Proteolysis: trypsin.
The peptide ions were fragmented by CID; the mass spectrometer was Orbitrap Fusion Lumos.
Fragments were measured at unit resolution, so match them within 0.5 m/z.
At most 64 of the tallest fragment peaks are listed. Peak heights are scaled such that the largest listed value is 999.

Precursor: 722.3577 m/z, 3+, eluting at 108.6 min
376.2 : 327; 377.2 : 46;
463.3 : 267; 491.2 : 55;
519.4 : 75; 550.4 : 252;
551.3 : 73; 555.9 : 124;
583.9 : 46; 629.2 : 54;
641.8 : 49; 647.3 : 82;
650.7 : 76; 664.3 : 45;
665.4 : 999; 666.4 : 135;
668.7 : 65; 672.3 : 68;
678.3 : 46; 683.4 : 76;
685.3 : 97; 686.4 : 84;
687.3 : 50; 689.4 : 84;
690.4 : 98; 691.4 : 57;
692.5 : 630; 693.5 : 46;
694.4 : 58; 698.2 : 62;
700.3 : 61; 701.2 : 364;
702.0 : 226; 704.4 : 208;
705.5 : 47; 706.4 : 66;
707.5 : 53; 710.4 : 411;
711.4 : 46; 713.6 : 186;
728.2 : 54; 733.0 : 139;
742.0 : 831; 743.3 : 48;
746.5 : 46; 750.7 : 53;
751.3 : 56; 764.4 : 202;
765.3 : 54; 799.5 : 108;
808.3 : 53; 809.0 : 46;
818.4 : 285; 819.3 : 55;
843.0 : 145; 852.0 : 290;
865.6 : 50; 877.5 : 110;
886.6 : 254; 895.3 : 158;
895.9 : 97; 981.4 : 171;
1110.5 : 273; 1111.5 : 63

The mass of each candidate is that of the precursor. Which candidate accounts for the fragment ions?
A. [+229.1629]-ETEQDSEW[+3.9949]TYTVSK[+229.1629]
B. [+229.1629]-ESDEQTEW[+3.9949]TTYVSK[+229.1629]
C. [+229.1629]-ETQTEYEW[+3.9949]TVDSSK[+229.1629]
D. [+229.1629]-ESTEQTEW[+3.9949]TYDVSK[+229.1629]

Choose C, [+229.1629]-ETQTEYEW[+3.9949]TVDSSK[+229.1629]. The matched b and y ions number 2 for A, 4 for B, 10 for C and 2 for D.

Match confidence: fairly confident, 90%
Peak labels: 376.2 = y1 | 377.2 = y1 isotope | 463.3 = y2 | 550.4 = y3 | 551.3 = y3 isotope | 555.9 = b7(2+) | 647.3 = y4-H2O | 665.4 = y4 | 666.4 = y4 isotope | 672.3 = b4-NH3 | 689.4 = b4 | 692.5 = b9-H2O(2+) | 701.2 = b9(2+) | 742.0 = b10-H2O(2+) | 746.5 = y5-H2O | 764.4 = y5 | 765.3 = y5 isotope | 799.5 = b11-H2O(2+) | 818.4 = b5 | 819.3 = b5 isotope | 843.0 = b12-H2O(2+) | 852.0 = b12(2+) | 865.6 = y6 | 886.6 = b13-H2O(2+) | 981.4 = b6 | 1110.5 = b7 | 1111.5 = b7 isotope